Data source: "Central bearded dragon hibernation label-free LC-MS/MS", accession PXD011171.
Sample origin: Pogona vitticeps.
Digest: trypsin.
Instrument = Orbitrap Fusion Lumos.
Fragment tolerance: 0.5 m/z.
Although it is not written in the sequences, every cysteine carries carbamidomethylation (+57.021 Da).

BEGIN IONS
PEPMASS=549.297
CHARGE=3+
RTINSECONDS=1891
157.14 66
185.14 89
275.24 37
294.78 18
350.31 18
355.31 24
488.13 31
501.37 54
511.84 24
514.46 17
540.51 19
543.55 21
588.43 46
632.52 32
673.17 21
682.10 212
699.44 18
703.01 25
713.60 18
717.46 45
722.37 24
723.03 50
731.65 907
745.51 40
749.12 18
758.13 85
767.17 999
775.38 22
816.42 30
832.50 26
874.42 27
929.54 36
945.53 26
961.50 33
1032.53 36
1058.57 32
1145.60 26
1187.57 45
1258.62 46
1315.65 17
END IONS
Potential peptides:
1. IAVVRSSTDESPEKK (confidence 99%)
Modified residues: none
Intensity explained: 83%
Backbone bonds with an ion: 10 of 14
Neutral mass: 1644.869 Da
Residues whose order the peaks leave open: R5-S7, P12-E13
Assigned peaks: 157.14 -> a2, 185.14 -> b2, 275.24 -> y2, 355.31 -> a4, 501.37 -> y4, 543.55 -> precursor-H2O^3, 588.43 -> y5, 632.52 -> y11^2, 682.10 -> y12^2, 713.60 -> b7, 717.46 -> y6, 722.37 -> y13-H2O^2, 731.65 -> y13^2, 758.13 -> y14-H2O^2, 767.17 -> y14^2, 832.50 -> y7, 929.54 -> b9, 1058.57 -> b10, 1145.60 -> b11